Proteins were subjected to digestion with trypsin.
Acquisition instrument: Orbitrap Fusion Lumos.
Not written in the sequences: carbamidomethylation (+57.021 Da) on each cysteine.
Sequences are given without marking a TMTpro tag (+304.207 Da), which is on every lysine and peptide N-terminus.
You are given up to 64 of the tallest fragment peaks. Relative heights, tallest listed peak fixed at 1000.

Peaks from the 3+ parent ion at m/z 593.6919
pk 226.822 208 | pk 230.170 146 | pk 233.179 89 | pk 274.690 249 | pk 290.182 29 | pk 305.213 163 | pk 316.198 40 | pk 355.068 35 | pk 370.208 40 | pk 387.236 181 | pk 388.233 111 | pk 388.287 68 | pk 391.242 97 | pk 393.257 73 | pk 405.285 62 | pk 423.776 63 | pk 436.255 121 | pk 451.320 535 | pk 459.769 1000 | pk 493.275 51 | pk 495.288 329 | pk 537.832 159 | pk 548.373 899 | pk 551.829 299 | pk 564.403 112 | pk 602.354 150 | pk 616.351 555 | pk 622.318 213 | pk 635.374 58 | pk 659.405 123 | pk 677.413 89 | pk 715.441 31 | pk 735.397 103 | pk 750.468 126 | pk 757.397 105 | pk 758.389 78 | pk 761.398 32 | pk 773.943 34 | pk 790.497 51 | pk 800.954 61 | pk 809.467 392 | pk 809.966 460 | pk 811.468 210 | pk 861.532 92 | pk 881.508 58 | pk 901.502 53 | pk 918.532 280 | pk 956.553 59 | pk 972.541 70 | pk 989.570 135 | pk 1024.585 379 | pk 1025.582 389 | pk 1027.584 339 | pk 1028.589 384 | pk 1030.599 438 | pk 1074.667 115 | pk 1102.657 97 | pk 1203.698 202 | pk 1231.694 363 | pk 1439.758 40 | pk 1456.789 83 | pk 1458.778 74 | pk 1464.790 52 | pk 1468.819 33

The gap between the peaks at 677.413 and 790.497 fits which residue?
A gap of 113.084 fits leucine or isoleucine (L/I), residue mass 113.084.

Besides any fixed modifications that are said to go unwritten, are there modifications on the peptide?
No, none to report.

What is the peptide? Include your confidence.
RTLGADALEPK (prob. 99%)

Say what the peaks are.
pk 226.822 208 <n/a> | pk 230.170 146 <n/a> | pk 233.179 89 <n/a> | pk 274.690 249 <y2(2+)> | pk 290.182 29 <n/a> | pk 305.213 163 <whole tag> | pk 316.198 40 <n/a> | pk 355.068 35 <n/a> | pk 370.208 40 <n/a> | pk 387.236 181 <y4-NH3(2+)> | pk 388.233 111 <n/a> | pk 388.287 68 <n/a> | pk 391.242 97 <n/a> | pk 393.257 73 <n/a> | pk 405.285 62 <n/a> | pk 423.776 63 <n/a> | pk 436.255 121 <n/a> | pk 451.320 535 <y1> | pk 459.769 1000 <b6(2+)> | pk 493.275 51 <n/a> | pk 495.288 329 <b7(2+)> | pk 537.832 159 <n/a> | pk 548.373 899 <y2> | pk 551.829 299 <b8(2+)> | pk 564.403 112 <n/a> | pk 602.354 150 <n/a> | pk 616.351 555 <b9(2+)> | pk 622.318 213 <n/a> | pk 635.374 58 <n/a> | pk 659.405 123 <y3-H2O> | pk 677.413 89 <y3> | pk 715.441 31 <b4-NH3> | pk 735.397 103 <n/a> | pk 750.468 126 <n/a> | pk 757.397 105 <n/a> | pk 758.389 78 <n/a> | pk 761.398 32 <n/a> | pk 773.943 34 <n/a> | pk 790.497 51 <y4> | pk 800.954 61 <n/a> | pk 809.467 392 <n/a> | pk 809.966 460 <n/a> | pk 811.468 210 <n/a> | pk 861.532 92 <y5> | pk 881.508 58 <n/a> | pk 901.502 53 <b6-NH3> | pk 918.532 280 <b6> | pk 956.553 59 <n/a> | pk 972.541 70 <b7-NH3> | pk 989.570 135 <b7> | pk 1024.585 379 <n/a> | pk 1025.582 389 <n/a> | pk 1027.584 339 <n/a> | pk 1028.589 384 <n/a> | pk 1030.599 438 <n/a> | pk 1074.667 115 <n/a> | pk 1102.657 97 <b8> | pk 1203.698 202 <a9> | pk 1231.694 363 <b9> | pk 1439.758 40 <n/a> | pk 1456.789 83 <n/a> | pk 1458.778 74 <n/a> | pk 1464.790 52 <n/a> | pk 1468.819 33 <n/a>

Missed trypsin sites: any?
1, on the C-terminal side of R1.

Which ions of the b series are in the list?
b6, b7, b8 and b9.

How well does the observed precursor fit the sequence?
We calculate m/z 593.6922, so the error is -0.5 ppm.